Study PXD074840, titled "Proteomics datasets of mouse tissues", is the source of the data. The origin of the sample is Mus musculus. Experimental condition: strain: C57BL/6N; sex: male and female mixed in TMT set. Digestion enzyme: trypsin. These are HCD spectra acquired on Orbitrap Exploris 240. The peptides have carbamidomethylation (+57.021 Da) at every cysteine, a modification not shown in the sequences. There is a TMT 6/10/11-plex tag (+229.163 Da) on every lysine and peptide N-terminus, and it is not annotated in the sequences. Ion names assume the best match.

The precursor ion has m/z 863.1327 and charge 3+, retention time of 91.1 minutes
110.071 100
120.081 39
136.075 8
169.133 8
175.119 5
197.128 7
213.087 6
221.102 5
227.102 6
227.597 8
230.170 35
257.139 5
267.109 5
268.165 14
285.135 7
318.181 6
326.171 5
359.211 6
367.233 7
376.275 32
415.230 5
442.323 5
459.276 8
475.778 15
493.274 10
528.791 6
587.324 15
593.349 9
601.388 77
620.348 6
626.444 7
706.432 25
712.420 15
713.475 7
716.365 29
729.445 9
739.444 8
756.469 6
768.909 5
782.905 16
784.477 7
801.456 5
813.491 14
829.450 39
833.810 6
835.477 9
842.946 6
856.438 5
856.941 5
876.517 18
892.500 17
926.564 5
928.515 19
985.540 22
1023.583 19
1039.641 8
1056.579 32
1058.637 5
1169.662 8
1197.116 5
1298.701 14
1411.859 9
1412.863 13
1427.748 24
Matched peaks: y1 +K at 376.275, y3 +PQ at 601.388, y4 +Q at 729.445, y5 +F at 876.517, y6 +F at 1023.583, b1 +E at 359.211, b3 +LD at 587.324, b4 +E at 716.365, b5 +L at 829.450, b6 +V at 928.515, b7 +G at 985.540, b8 +A at 1056.579, b9 +I at 1169.662, b10 +E at 1298.701, b11 +E at 1427.748, b12++ +H at 782.905, b13++ +F at 856.438, y4-NH3 at 712.420, a5 at 801.456, int. HF-CO at 257.139, int. EH at 267.109, int. HF at 285.135, imm. H at 110.071, imm. F at 120.081, tag ion at 230.170, b13++ M+1 at 856.941
Top candidate: ELDELVGAIEEHFFQPQK (99%)
PTMs: only the fixed ones; Calculated monoisotopic mass: 2586.3735 Da; Precursor mass error: +1.1 ppm; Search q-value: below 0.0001; From protein: Phosphopentomutase (Pgm2, Q7TSV4); Location: 595-612; Protein's organism: Mus musculus
Likely interfering peptide: YVTLEGFSQPVAVFLGVPFAKPPLGSLR, 4+, precursor 862.75. Ions: y1 at 175.119, b3 at 593.349, b4 at 706.432, y7 at 739.444, b5 at 835.477, b6 at 892.500, y11 at 1411.859